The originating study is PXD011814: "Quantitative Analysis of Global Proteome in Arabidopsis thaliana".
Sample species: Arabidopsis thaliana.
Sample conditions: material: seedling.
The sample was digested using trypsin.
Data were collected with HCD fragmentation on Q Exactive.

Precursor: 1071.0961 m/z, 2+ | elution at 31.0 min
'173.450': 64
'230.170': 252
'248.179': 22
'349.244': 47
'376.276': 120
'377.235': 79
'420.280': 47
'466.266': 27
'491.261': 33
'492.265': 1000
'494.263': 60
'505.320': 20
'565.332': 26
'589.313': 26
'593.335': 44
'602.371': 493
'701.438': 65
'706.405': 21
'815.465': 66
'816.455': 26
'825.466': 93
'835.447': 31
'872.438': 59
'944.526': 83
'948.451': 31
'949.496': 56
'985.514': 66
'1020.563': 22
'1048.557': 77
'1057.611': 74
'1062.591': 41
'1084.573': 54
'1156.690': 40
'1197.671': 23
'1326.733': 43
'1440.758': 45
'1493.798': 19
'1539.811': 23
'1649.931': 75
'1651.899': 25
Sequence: (tmt)-FDPPEGIVIENVPEK(tmt), confident, 99%
Modified residues: a TMT 6/10/11-plex tag on the N-terminus and a TMT 6/10/11-plex tag on K15
Formula: C93[13C]8H159N19[15N]2O29
Calculated monoisotopic mass: 2140.1822 Da
Share of listed intensity explained: 83%
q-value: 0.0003
Precursor neutral mass: 2140.178 Da
Peak labels:
'173.450': 64 unassigned
'230.170': 252 tag ion
'248.179': 22 unassigned
'349.244': 47 a1
'376.276': 120 y1
'377.235': 79 b1
'420.280': 47 unassigned
'466.266': 27 unassigned
'491.261': 33 unassigned
'492.265': 1000 b2
'494.263': 60 int PPEGI
'505.320': 20 y2
'565.332': 26 unassigned
'589.313': 26 b3
'593.335': 44 unassigned
'602.371': 493 y3
'701.438': 65 y4
'706.405': 21 unassigned
'815.465': 66 unassigned
'816.455': 26 y13-H2O++
'825.466': 93 y13++
'835.447': 31 unassigned
'872.438': 59 b6
'944.526': 83 y6
'948.451': 31 unassigned
'949.496': 56 unassigned
'985.514': 66 b7
'1020.563': 22 unassigned
'1048.557': 77 unassigned
'1057.611': 74 y7
'1062.591': 41 precursor-NH3++
'1084.573': 54 b8
'1156.690': 40 y8
'1197.671': 23 b9
'1326.733': 43 b10
'1440.758': 45 b11
'1493.798': 19 unassigned
'1539.811': 23 b12
'1649.931': 75 y13
'1651.899': 25 unassigned